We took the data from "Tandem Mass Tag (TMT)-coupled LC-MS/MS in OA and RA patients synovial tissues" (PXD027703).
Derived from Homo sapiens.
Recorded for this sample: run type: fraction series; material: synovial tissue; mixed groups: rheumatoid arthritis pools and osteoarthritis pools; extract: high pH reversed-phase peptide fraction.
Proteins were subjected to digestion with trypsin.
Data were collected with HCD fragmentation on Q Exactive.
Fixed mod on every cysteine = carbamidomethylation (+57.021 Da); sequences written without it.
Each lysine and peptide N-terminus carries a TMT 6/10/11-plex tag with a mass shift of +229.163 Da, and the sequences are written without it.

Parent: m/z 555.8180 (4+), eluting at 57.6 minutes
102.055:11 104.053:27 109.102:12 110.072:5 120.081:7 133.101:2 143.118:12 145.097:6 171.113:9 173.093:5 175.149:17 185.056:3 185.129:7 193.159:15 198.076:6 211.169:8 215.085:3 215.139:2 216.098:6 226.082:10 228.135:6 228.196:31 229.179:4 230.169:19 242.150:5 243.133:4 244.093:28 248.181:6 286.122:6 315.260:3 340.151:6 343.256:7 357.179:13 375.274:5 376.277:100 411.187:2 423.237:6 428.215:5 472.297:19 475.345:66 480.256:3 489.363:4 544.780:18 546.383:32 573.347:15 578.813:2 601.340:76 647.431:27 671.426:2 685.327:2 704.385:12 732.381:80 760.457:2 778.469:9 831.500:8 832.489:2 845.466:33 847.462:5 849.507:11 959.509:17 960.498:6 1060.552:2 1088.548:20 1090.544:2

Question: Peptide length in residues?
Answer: It has 16 residues.

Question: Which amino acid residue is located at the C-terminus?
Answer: Lysine, written K.

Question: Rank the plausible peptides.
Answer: LEEMINELAVAMTAVK
How sure: 99%
Other candidates: none

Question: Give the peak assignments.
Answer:
102.06	immonium E
104.05	immonium M
143.12	int(AV-CO)
145.10	int(TA-CO)
171.11	int(AV)
173.09	int(TA)
185.13	int(LA)
215.14	int(EL-CO)
216.10	int(NE-CO)
226.08	int(NE-H2O)
228.14	int(IN)
230.17	tag ion
242.15	int(AVA)
243.13	int(EL)
244.09	int(NE)
315.26	a1
343.26	b1
357.18	int(INE)
376.28	y1
428.22	int(NELA)
472.30	b2
475.35	y2
546.38	y3
573.35	a3
601.34	b3
647.43	y4
704.39	a4
732.38	b4
760.46	y5-H2O
778.47	y5
831.50	y6-H2O
832.49	y6-NH3
845.47	b5
849.51	y6
959.51	b6
1060.55	a7
1088.55	b7